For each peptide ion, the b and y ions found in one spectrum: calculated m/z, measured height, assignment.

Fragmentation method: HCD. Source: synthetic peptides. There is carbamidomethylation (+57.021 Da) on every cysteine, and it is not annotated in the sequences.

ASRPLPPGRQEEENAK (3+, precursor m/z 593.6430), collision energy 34
147.113 Th, 29 "y1";
159.076 Th, 3 "b2";
218.150 Th, 17 "y2";
263.161 Th, 2 "b5^2";
311.687 Th, 6 "b6^2";
315.178 Th, 24 "b3";
332.193 Th, 8 "y3";
360.214 Th, 1 "b7^2";
461.235 Th, 5 "y4";
466.775 Th, 6 "b9^2";
502.244 Th, 2 "y8^2";
525.314 Th, 31 "b5";
530.804 Th, 2 "b10^2";
579.281 Th, 5 "y10^2";
590.278 Th, 4 "y5";
595.325 Th, 15 "b11^2";
627.807 Th, 29 "y11^2";
659.847 Th, 28 "b12^2";
719.321 Th, 3 "y6";
724.368 Th, 65 "b13^2";
732.876 Th, 23 "y13^2";
776.441 Th, 2 "b8";
781.390 Th, 100 "b14^2";
816.908 Th, 34 "b15^2";
847.379 Th, 2 "y7";
1157.555 Th, 2 "y10";
1254.607 Th, 2 "y11"

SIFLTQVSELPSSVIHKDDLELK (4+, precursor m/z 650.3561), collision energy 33
147.113 Th, 21 "y1";
201.123 Th, 36 "b2";
260.197 Th, 21 "y2";
348.192 Th, 14 "b3";
461.276 Th, 6 "b4";
494.272 Th, 22 "y13^3";
499.269 Th, 4 "y8^2";
502.324 Th, 4 "y4";
617.350 Th, 4 "y5";
648.862 Th, 8 "y11^2";
690.382 Th, 6 "b6";
692.378 Th, 11 "y12^2";
732.377 Th, 9 "y6";
740.904 Th, 100 "y13^2";
797.446 Th, 17 "y14^2";
860.472 Th, 6 "y7";
861.967 Th, 6 "y15^2";
905.483 Th, 25 "y16^2";
955.017 Th, 11 "y17^2";
997.531 Th, 11 "y8";
1005.525 Th, 5 "b9";
1110.615 Th, 7 "y9";
1480.801 Th, 8 "y13"

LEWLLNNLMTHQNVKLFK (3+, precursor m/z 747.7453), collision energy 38
147.113 Th, 95 "y1";
243.134 Th, 98 "b2";
294.181 Th, 100 "y2";
407.265 Th, 50 "y3";
429.213 Th, 80 "b3";
507.298 Th, 17 "y8^2";
535.360 Th, 27 "y4";
542.297 Th, 17 "b4";
793.927 Th, 25 "y13^2";
850.469 Th, 42 "y14^2";
907.011 Th, 23 "y15^2";
1013.589 Th, 36 "y8"

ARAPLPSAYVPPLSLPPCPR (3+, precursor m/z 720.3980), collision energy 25
175.119 Th, 1 "y1";
272.172 Th, 1 "y2";
313.658 Th, 3 "y5^2";
382.724 Th, 4 "b8^2";
464.256 Th, 12 "b9^2";
509.319 Th, 2 "b5";
513.790 Th, 8 "b10^2";
518.784 Th, 2 "y9^2";
529.255 Th, 1 "y4";
562.317 Th, 2 "b11^2";
567.310 Th, 100 "y10^2";
610.843 Th, 1 "b12^2";
616.845 Th, 1 "y11^2";
626.308 Th, 16 "y5";
667.385 Th, 1 "b13^2";
698.376 Th, 2 "y12^2";
710.901 Th, 2 "b14^2";
764.441 Th, 6 "b8";
767.443 Th, 1 "b15^2";
826.424 Th, 3 "y7";
927.505 Th, 9 "b9";
939.508 Th, 1 "y8";
1026.573 Th, 30 "b10";
1036.561 Th, 5 "y9";
1133.614 Th, 19 "y10"

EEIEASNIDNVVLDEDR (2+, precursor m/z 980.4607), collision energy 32
175.119 Th, 23 "y1";
259.092 Th, 80 "b2";
290.146 Th, 19 "y2";
372.177 Th, 24 "b3";
419.188 Th, 40 "y3";
501.219 Th, 17 "b4";
534.215 Th, 47 "y4";
572.256 Th, 8 "b5";
647.299 Th, 70 "y5";
659.288 Th, 5 "b6";
746.368 Th, 72 "y6";
773.331 Th, 2 "b7";
845.436 Th, 19 "y7";
886.415 Th, 7 "b8";
959.479 Th, 40 "y8";
1074.506 Th, 100 "y9";
1187.590 Th, 39 "y10";
1301.633 Th, 37 "y11";
1388.665 Th, 61 "y12";
1459.702 Th, 29 "y13";
1588.745 Th, 13 "y14"

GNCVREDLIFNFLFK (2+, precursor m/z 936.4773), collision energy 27
147.113 Th, 34 "y1";
294.181 Th, 100 "y2";
332.102 Th, 4 "b3";
407.265 Th, 37 "y3";
472.716 Th, 5 "b8^2";
529.258 Th, 7 "b9^2";
554.334 Th, 20 "y4";
587.272 Th, 6 "b5";
602.793 Th, 16 "b10^2";
659.814 Th, 47 "b11^2";
668.377 Th, 22 "y5";
716.314 Th, 4 "b6";
733.348 Th, 78 "b12^2";
789.890 Th, 12 "b13^2";
815.445 Th, 28 "y6";
831.341 Th, 38 "b7";
850.945 Th, 3 "y13^2";
863.424 Th, 6 "b14^2";
907.967 Th, 4 "y14^2";
944.425 Th, 27 "b8";
1041.613 Th, 15 "y8";
1057.510 Th, 64 "b9";
1156.640 Th, 3 "y9";
1204.578 Th, 33 "b10";
1285.683 Th, 3 "y10";
1318.621 Th, 33 "b11";
1441.784 Th, 2 "y11";
1465.689 Th, 36 "b12";
1578.773 Th, 55 "b13";
1725.842 Th, 16 "b14"